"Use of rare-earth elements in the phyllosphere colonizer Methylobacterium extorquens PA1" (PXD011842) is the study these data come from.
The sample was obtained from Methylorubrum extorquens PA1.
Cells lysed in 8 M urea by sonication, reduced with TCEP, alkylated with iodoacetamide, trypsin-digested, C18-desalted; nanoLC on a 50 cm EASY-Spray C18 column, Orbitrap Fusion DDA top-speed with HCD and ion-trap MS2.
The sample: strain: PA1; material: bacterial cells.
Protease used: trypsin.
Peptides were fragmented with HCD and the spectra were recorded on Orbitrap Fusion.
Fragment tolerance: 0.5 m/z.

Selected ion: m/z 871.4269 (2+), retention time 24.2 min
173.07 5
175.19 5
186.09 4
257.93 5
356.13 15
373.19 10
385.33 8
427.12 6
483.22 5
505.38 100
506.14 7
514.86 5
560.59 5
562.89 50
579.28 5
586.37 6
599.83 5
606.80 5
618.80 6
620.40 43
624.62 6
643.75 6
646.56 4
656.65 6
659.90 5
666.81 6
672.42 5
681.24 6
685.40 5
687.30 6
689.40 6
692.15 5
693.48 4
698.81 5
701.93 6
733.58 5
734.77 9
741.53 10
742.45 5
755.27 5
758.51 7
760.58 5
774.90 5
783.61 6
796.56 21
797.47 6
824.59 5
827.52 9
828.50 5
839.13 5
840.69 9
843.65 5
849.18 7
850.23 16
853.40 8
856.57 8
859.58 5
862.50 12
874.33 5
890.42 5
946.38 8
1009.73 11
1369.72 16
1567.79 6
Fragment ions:
ion	m/z
y1+	175.19
y3+	373.19
y6+	586.37
y8+	796.56
y10+	1009.73
y10++	505.38
y11++	562.89
y12++	620.40
b9+	946.38
b14+	1369.72
b16+	1567.79
y3-NH3+	356.13
parent-H2O++	862.50
y8+ M+1	797.47
Sequence: SAQTDDDGRPLAAAPTR [0.99]
Calculated monoisotopic mass: 1740.8391 Da | Mass error: +0.1 ppm | Share of listed intensity explained: 50% | Backbone bonds with an ion: 7 of 16 | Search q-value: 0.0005 | From protein: Lipoprotein (KEC54_17305, A0A1P8QSJ1) | Location: 52-68 | Organism: Methylorubrum extorquens | Neutral mass: 1740.839 Da | Order taken from the database: S1-D5, G8-R9, P10-L11, P15-T16